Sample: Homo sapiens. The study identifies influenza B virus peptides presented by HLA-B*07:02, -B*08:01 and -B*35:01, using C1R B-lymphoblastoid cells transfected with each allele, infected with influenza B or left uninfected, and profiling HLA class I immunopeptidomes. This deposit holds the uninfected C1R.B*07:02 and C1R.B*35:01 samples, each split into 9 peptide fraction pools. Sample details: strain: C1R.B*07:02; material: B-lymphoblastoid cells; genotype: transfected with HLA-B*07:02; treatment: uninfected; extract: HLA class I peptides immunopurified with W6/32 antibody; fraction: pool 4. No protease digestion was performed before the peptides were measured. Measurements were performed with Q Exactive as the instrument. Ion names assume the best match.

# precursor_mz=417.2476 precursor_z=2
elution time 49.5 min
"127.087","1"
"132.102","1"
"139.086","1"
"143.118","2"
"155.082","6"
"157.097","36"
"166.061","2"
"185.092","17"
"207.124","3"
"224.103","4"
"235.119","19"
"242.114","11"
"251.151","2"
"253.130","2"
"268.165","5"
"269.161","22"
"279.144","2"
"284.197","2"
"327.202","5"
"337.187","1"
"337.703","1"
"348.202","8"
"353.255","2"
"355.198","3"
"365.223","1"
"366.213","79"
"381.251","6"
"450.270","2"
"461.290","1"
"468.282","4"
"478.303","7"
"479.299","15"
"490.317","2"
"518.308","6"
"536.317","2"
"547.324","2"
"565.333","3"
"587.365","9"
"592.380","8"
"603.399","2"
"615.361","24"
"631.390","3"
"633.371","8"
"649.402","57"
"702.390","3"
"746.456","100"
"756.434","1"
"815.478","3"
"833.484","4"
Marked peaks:
m/z 132.102: y1
m/z 269.161: y2
m/z 366.213: y3
m/z 479.299: y4
m/z 592.380: y5
m/z 649.402: y6
m/z 746.456: y7
m/z 185.092: b2
m/z 242.114: b3
m/z 355.198: b4
m/z 468.282: b5
m/z 565.333: b6
m/z 702.390: b7
m/z 251.151: y2-H2O
m/z 348.202: y3-H2O
m/z 461.290: y4-H2O
m/z 224.103: b3-H2O
m/z 337.187: b4-H2O
m/z 450.270: b5-H2O
m/z 547.324: b6-H2O
m/z 157.097: a2
m/z 327.202: a4
m/z 833.484: p
m/z 127.087: int. PG-CO
m/z 155.082: int. PG
m/z 207.124: int. PH-CO
m/z 235.119: int. PH
m/z 268.165: int. PGL
m/z 284.197: int. GLL
m/z 381.251: int. PGLL
m/z 478.303: int. PGLLP
m/z 615.361: int. PGLLPH
Top candidate: SPGLLPHL
Confidence in the match: 0.99
Modifications: none; Formula: C39H64N10O10; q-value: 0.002; Stretches of unproven order: none